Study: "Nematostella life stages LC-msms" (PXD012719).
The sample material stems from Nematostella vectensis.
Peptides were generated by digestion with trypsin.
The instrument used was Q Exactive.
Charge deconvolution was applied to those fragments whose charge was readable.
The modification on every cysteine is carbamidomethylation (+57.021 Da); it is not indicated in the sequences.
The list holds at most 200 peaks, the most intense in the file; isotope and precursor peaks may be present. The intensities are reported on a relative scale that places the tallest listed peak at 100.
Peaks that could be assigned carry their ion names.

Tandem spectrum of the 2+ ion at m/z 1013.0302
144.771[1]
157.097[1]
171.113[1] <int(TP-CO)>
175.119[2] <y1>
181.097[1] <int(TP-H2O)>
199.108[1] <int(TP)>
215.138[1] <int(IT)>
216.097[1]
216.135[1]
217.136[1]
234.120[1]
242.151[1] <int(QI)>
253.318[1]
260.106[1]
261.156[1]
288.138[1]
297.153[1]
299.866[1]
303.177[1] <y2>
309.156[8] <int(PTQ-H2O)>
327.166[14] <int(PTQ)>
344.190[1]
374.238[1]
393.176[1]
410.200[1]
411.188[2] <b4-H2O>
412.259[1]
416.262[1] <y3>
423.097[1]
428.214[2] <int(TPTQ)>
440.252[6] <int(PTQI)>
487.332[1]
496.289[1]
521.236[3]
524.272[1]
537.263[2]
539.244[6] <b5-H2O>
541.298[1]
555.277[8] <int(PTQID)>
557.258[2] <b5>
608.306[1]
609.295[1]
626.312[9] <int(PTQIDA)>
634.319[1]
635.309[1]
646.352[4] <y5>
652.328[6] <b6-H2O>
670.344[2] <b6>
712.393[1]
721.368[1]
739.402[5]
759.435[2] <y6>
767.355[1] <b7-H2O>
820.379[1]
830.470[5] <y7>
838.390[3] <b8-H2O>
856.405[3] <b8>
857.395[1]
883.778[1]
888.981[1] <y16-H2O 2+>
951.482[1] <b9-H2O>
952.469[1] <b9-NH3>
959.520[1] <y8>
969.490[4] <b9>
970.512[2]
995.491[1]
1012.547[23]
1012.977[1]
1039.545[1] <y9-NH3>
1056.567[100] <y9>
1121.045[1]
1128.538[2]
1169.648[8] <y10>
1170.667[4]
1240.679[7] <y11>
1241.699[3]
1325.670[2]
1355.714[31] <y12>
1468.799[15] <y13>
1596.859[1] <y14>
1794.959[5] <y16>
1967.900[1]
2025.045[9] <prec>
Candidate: ETPTQIDAIPEAITELQR
Confidence: 99%
Modified residues: none
Formula: C87H145N23O32
Precursor mass error: +1.6 ppm
Share of listed intensity explained: 80%
Cleavages seen: 14 of 17
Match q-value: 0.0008
From protein: Vitellogenin (NEMVEDRAFT_v1g205229, A7S177)
Taxon: Nematostella vectensis
Measured neutral mass: 2024.046 Da
Order not fixed by the main ion series: E1-T2, P3-T4, T14-E15